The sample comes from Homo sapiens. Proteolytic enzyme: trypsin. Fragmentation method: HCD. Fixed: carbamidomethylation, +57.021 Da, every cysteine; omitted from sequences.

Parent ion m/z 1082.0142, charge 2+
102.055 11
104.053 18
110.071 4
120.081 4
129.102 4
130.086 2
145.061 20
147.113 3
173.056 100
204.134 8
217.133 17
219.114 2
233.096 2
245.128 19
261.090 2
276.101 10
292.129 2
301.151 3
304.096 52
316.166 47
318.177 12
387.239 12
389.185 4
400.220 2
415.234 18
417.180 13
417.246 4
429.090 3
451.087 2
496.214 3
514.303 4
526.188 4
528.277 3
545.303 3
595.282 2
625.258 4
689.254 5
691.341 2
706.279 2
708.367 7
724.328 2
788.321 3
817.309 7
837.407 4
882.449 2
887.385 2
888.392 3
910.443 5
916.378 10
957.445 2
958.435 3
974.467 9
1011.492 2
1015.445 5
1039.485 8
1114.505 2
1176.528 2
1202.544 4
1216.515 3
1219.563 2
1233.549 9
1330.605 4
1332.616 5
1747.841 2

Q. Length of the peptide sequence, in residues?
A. Length: 19 residues.

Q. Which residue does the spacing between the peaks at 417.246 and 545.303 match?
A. That is a gap of 128.057, so it matches glutamine (Q) (residue mass 128.059).

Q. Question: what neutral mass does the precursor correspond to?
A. It comes to 2162.014 Da, via (m/z − 1.00728) × 2.

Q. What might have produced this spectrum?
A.
- [Carbamyl]-EMIPFAVVGSDHEYQVNGK (very strong, 99%)

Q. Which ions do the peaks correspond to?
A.
102.055 imm. E
104.053 imm. M
110.071 imm. H
120.081 imm. F
129.102 y1-H2O
130.086 y1-NH3
145.061 a1
147.113 y1
173.056 b1
204.134 y2
217.133 int(PF-CO)
219.114 int(FA)
245.128 int(PF)
276.101 a2
292.129 int(YQ)
301.151 y3-NH3
304.096 b2
316.166 int(PFA)
318.177 y3
389.185 a3
400.220 y4-NH3
415.234 int(PFAV)
417.180 b3
417.246 y4
514.303 int(PFAVV)
528.277 y5-NH3
545.303 y5
691.341 y6-NH3
708.367 y6
837.407 y7
957.445 y8-NH3
974.467 y8
1176.528 y10
1216.515 y11-NH3
1233.549 y11
1332.616 y12

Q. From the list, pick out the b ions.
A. b1, b2 and b3.

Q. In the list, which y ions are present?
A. y1, y2, y3, y4, y5, y6, y7, y8, y10, y11 and y12.

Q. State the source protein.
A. Septin-9 (SEPTIN9, Q9UHD8), residues 493 to 511.